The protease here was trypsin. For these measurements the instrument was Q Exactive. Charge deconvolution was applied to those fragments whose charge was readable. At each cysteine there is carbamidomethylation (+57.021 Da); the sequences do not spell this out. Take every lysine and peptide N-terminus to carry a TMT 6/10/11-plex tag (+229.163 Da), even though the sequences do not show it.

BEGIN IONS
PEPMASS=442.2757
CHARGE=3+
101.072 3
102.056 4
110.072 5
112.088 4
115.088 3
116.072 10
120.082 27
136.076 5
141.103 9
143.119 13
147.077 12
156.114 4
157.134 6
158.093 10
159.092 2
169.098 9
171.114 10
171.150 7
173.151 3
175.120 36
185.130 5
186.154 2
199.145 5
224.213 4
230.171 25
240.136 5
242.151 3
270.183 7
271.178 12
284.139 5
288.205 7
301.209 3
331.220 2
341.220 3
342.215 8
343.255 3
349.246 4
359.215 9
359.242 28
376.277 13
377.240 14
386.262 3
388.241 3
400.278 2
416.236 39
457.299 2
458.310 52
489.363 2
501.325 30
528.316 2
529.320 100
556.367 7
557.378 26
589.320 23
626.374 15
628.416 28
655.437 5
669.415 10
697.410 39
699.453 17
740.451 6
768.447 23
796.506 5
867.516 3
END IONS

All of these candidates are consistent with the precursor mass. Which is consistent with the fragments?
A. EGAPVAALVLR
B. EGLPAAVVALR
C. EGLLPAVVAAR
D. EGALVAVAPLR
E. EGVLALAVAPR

B

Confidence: 99%
Interpreted peaks: 102.06 = immonium E, 112.09 = immonium R-NH3, 141.10 = internal PA-CO, 143.12 = internal GL-CO, 157.13 = internal AL-CO, 158.09 = y1-NH3, 169.10 = internal PA, 171.11 = internal GL, 171.15 = internal VV-CO, 175.12 = y1, 185.13 = internal AL, 199.15 = internal VV, 230.17 = intact tag, 240.14 = internal PAA, 242.15 = internal AAV, 270.18 = internal AVV, 271.18 = y2-NH3, 288.21 = y2, 331.22 = a1, 341.22 = internal AAVV, 342.22 = y3-NH3, 359.22 = b1, 359.24 = y3, 388.24 = a2, 416.24 = b2, 458.31 = y4, 501.33 = a3, 529.32 = b3, 557.38 = y5, 626.37 = b4, 628.42 = y6, 669.42 = a5, 697.41 = b5, 699.45 = y7, 740.45 = a6, 768.45 = b6, 796.51 = y8, 867.52 = b7